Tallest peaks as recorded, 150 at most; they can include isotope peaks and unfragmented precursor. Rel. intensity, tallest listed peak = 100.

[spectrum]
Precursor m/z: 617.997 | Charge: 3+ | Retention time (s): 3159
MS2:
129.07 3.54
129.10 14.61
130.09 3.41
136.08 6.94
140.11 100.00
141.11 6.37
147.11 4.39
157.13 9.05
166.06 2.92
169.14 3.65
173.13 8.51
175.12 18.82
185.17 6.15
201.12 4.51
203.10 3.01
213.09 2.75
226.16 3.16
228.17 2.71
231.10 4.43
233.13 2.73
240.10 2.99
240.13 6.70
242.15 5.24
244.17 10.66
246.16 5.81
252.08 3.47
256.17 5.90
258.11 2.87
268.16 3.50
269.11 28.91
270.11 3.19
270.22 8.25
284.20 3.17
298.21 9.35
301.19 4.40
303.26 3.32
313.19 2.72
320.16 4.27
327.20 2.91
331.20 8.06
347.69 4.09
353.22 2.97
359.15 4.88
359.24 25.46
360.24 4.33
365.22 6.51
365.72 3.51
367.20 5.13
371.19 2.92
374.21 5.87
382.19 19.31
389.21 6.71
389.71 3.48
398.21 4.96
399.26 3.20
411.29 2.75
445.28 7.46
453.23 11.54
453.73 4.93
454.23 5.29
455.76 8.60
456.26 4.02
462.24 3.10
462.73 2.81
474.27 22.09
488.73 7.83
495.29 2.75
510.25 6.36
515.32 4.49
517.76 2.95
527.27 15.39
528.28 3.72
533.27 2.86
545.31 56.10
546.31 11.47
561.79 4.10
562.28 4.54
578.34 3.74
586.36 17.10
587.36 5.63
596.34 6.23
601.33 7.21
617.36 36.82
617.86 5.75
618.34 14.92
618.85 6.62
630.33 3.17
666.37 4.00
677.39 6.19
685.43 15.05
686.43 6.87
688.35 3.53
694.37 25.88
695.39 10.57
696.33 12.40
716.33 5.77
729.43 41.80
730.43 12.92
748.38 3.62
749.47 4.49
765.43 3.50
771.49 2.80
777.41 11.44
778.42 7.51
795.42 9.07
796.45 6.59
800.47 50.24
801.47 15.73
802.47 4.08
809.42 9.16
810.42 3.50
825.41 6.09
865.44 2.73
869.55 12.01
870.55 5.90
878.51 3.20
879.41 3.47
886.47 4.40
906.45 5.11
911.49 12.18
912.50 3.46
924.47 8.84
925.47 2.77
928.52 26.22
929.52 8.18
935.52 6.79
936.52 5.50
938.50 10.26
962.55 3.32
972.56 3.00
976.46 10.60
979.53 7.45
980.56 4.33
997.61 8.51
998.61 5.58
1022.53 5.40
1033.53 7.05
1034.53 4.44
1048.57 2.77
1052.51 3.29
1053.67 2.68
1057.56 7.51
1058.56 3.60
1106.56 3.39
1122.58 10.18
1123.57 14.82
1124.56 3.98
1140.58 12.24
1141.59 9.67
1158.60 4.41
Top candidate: MHLAGK[Propionyl]TEQAK[Propionyl]ADLAR
P(correct): 90%
Also possible: none found
Elemental formula: C79H134N24O25S | Calculated monoisotopic mass: 1850.9673 Da | From protein: 28 kDa heat- and acid-stable phosphoprotein (PDAP1, Q13442) | Position in protein: 127-142 | Residues the ladder does not order: M1-H2
Fragment assignments: 545.31: y5, 800.47: y7, 729.43: y6, 269.11: b2, 928.52: y8, 694.37: b6, 359.24: y3, 474.27: y4, 382.19: b3, 175.12: y1, 801.47: y7 13C, 1123.57: b10, 730.43: y6 13C, 911.49: y8-NH3, 453.23: b4, 546.31: y5 13C, 777.41: b7-H2O, 795.42: b7, 924.47: b8, 455.76: y8-H2O++, 929.52: y8 13C, 1057.56: y9, 389.21: b7-H2O++, 365.22: y6++, 510.25: b5, 256.17: int(AK[Propionyl]), 246.16: y2, 454.23: b4 13C, 242.15: int(GK[Propionyl]), 906.45: b8-H2O, 398.21: b7++, 359.15: int(TEQ), 562.28: b10++, 231.10: int(TE), 360.24: y3 13C, 347.69: b6++, 802.47: y7 13C2, 456.26: y4-H2O, 666.37: a6, 1124.56: b10 13C, 1058.56: y9 13C, 129.07: int(AG), 365.72: y6++ 13C, 389.71: b7-H2O++ 13C, 912.50: y8-NH3 13C, 1052.51: b9, 270.11: b2 13C, 203.10: int(TE-CO), 240.10: int(EQ-H2O), 517.76: b9-H2O++, 371.19: int(K[Propionyl]AD), 327.20: int(AK[Propionyl]A), 258.11: int(EQ), 462.73: b8++, 925.47: b8 13C, 213.09: int(TE-H2O), 313.19: int(AGK[Propionyl]), 228.17: int(AK[Propionyl]-CO)

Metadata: The sample is from Homo sapiens. Digestion protease: trypsin. Spectra were recorded on Q Exactive HF using HCD fragmentation.